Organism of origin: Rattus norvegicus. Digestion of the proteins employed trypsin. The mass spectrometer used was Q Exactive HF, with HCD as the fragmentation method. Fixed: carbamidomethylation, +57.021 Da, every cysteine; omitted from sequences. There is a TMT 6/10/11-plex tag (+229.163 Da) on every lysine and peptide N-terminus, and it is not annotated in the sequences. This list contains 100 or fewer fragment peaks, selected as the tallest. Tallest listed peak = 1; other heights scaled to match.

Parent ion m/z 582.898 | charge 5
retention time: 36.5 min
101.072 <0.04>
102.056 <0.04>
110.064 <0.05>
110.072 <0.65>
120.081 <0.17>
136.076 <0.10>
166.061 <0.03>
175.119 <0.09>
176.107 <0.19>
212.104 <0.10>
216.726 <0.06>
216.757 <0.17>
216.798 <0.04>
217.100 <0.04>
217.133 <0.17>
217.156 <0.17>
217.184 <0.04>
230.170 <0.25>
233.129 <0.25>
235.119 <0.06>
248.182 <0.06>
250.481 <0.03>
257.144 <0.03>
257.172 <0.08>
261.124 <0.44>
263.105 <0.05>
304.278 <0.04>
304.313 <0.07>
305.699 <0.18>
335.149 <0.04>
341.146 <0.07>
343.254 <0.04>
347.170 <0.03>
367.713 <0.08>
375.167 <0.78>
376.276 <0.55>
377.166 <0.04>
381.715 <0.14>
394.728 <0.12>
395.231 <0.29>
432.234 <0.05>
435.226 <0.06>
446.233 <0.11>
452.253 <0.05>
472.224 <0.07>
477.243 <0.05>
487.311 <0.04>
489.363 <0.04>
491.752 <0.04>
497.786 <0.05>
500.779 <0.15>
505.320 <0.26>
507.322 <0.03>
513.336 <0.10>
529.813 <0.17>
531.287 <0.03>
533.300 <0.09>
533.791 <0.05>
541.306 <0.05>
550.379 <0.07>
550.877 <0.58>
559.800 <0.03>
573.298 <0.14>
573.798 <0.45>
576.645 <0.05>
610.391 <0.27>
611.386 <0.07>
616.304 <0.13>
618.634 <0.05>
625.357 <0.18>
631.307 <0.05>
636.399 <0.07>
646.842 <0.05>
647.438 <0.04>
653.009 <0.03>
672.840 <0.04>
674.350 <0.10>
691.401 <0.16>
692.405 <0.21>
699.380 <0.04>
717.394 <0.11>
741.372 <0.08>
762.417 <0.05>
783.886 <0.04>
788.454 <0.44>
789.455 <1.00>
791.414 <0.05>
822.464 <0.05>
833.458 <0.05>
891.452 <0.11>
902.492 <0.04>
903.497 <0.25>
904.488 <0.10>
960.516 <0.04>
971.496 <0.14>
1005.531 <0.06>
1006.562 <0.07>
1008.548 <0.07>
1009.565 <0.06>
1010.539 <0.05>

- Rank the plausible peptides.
  FFTHEPQDIHHFSPM(+15.99)GFPHK
Confidence: 99%

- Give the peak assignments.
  [(376.276, "y_1"), (513.336, "y_2"), (257.172, "y_2++"), (610.391, "y_3"), (305.699, "y_3++"), (573.298, "y_8++"), (646.842, "y_9++"), (477.243, "y_10+++"), (783.886, "y_11++"), (625.357, "b_3"), (762.417, "b_4"), (381.715, "b_4++"), (891.452, "b_5"), (446.233, "b_5++"), (616.304, "b_8++"), (672.840, "b_9++"), (741.372, "b_10++"), (541.306, "y_8-CH4SO++"), (341.146, "internal PQD"), (101.072, "imm Q"), (102.056, "imm E"), (110.072, "imm H"), (120.081, "imm F"), (230.170, "tag ion")]

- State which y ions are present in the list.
  y1, y2, y3, y8, y9, y10 and y11.